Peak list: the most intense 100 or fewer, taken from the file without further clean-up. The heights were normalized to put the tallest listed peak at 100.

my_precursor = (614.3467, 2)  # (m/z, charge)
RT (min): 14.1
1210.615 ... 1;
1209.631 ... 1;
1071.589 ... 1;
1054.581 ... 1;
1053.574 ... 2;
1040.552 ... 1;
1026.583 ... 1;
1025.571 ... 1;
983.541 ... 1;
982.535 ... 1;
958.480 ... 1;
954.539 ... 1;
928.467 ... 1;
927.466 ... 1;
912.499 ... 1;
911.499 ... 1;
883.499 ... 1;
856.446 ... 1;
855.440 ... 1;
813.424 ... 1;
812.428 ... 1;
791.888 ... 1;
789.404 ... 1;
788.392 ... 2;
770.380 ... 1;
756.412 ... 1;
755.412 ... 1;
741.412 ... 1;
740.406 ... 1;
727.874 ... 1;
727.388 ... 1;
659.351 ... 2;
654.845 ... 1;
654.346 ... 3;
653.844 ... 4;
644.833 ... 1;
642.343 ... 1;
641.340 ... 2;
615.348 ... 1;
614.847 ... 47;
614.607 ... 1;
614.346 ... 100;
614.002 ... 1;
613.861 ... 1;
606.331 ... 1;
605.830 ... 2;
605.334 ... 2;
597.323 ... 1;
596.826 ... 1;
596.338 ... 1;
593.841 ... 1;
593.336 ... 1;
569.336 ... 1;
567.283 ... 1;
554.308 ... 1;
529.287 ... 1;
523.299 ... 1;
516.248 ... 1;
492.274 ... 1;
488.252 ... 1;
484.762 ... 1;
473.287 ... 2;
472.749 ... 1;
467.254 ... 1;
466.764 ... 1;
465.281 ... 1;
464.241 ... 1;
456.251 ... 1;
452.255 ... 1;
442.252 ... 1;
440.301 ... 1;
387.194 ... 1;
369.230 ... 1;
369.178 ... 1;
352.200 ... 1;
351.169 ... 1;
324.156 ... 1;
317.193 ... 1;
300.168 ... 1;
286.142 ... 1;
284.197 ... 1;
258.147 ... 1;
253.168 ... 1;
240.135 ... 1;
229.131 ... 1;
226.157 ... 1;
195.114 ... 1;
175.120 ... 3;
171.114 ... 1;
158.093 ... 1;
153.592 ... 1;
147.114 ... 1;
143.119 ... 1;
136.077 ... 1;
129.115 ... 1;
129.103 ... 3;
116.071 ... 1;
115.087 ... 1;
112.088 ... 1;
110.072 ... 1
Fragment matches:
175.120: y1 +R
317.193: y3 +AA
473.287: y5 +GV
659.351: y7 +GE
788.392: y8 +E
472.749: y9++ +R
529.287: y10++ +I
171.114: b2 +GL
284.197: b3 +I
440.301: b4 +R
569.336: b5 +E
755.412: b7 +GE
812.428: b8 +G
911.499: b9 +V
456.251: b9++
982.535: b10 +A
1053.574: b11 +A
158.093: y1-NH3
229.131: y2-NH3
300.168: y3-NH3
641.340: y7-H2O
770.380: y8-H2O
927.466: y9-NH3
464.241: y9-NH3++
1040.552: y10-NH3
143.119: a2
883.499: a9
954.539: a10
1025.571: a11
605.334: precursor-H2O++
605.830: precursor-NH3++
614.346: precursor++
286.142: int. EGV
112.088: imm(R-NH3)
129.115: imm(R)
606.331: precursor-NH3++ isotope
614.847: precursor++ isotope
615.348: precursor++ 2nd isotope
642.343: y7-H2O isotope
756.412: b7 isotope
912.499: b9 isotope
928.467: y9-NH3 isotope
983.541: b10 isotope
1026.583: a11 isotope
1054.581: b11 isotope
Leading candidate: GLIREGEGVAAR
Reliability: 0.99
Monoisotopic mass: 1226.6731 Da
Bond coverage: 9 of 11
Residues whose order the peaks leave open: G1-L2, G6-E7

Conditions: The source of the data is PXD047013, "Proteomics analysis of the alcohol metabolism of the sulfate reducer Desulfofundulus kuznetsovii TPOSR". The sample was obtained from Desulfofundulus sp. TPOSR. Sample details: strain: TPOSR (DSM 110707); genome: GCF_011393055.1; material: cells; treatment: methanol (20 mM) as electron donor; time: mid-exponential phase. The peptides result from digestion with trypsin. The peptide ions were fragmented by HCD; the mass spectrometer was Orbitrap Exploris 480.